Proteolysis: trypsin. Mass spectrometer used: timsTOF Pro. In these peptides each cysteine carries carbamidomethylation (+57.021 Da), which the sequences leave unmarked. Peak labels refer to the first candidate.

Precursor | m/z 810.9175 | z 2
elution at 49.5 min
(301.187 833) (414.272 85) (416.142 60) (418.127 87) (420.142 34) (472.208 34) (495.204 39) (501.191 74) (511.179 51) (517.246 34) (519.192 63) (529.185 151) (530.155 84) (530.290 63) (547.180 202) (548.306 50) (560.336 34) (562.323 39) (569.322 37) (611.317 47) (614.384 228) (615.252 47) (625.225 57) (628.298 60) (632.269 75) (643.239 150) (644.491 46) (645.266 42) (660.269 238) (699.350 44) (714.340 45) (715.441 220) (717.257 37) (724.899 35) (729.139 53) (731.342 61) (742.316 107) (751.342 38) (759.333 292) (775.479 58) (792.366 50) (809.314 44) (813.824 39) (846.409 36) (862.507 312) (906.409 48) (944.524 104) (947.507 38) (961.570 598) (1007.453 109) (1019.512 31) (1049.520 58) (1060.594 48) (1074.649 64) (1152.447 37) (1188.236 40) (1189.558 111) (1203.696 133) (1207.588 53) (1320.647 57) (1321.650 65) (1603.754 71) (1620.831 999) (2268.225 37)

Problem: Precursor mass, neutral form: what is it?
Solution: 1619.820 Da, which is the difference m/z − 1.00728 multiplied by 2.

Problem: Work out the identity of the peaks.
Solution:
301.19	y3
414.27	y4
614.38	y6
715.44	y7
862.51	y8
961.57	y9
1074.65	y10
1203.70	y11
547.18	b5
660.27	b6
759.33	b7
906.41	b8
1007.45	b9
1207.59	b11
1320.65	b12
530.16	b5-NH3
643.24	b6-NH3
742.32	b7-NH3
1189.56	b11-H2O
632.27	a6
731.34	a7
1620.83	prec
416.14	int(GNDE)
1321.65	b12 M+1

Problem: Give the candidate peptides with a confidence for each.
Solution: MGNDEIVFTSLIPGK
Assignment confidence: 99%
Could also be: none found

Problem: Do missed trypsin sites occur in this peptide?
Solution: No site was missed.

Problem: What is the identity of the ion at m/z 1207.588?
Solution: The signal at m/z 1207.588 corresponds to b11, namely the first 11 residues (MGNDEIVFTSL), charge 1+.